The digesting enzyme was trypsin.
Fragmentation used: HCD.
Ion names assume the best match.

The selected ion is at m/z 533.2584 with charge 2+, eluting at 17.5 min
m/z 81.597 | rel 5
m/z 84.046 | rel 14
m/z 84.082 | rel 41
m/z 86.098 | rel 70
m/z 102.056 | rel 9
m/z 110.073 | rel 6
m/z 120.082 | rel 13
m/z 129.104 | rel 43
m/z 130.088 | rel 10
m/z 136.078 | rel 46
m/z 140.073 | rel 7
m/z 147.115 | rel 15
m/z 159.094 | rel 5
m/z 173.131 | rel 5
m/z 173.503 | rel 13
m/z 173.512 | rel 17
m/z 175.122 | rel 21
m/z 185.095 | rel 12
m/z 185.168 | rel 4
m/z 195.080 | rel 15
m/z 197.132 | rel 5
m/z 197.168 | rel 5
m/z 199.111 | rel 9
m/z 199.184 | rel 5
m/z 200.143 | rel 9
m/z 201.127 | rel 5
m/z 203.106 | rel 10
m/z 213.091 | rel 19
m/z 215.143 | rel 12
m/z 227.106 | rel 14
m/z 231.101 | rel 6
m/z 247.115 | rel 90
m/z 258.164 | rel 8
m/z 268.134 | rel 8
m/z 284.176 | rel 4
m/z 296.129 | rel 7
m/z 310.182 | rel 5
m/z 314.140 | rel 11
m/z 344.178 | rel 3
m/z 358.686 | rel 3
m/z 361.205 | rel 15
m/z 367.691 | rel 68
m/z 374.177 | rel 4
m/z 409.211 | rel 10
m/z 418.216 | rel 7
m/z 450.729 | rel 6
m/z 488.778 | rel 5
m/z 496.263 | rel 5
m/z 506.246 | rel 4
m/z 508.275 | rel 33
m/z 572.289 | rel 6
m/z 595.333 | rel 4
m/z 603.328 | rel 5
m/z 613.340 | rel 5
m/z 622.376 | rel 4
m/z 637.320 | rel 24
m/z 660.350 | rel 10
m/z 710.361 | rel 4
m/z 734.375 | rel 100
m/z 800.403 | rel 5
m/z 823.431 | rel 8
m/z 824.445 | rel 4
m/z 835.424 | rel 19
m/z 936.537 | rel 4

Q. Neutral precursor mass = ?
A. With 1.00728 as the proton mass, (m/z − 1.00728) × 2 = 1064.502 Da.

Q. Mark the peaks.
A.
* 734.375 = y5
* 367.691 = y5(2+)
* 508.275 = y3
* 637.320 = y4
* 175.122 = y1
* 835.424 = y6
* 213.091 = b2-18
* 361.205 = y2
* 84.046 = imm E-18
* 120.082 = imm F
* 314.140 = b3-18
* 409.211 = y6-18(2+)
* 203.106 = a2
* 102.056 = a1
* 418.216 = y6(2+)
* 231.101 = b2
* 159.094 = imm W
* 374.177 = int PEF
* 344.178 = y2-17
* 358.686 = y5-18(2+)

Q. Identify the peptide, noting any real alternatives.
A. ETTPEFWR [almost certain]

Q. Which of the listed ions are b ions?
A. b2.